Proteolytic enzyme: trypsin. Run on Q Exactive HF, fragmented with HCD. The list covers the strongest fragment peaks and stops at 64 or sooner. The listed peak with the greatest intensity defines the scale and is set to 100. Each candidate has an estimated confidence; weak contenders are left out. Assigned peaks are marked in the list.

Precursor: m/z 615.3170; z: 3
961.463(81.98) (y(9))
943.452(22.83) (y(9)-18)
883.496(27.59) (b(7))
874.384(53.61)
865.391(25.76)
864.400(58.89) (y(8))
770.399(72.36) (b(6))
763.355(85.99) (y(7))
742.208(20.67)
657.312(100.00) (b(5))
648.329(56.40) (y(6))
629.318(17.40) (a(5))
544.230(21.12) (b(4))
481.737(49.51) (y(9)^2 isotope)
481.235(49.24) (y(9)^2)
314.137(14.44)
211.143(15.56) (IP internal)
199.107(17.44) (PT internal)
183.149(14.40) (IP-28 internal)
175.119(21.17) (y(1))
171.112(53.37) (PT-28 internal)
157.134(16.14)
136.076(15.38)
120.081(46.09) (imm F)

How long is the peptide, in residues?
16 residues long.

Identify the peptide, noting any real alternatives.
MFQHILIPTDGSELSR
Confidence: secure, 99%
Competing matches: -

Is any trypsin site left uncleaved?
There are none.

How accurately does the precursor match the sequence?
m/z (calc) = 615.3172; error = -0.4 ppm.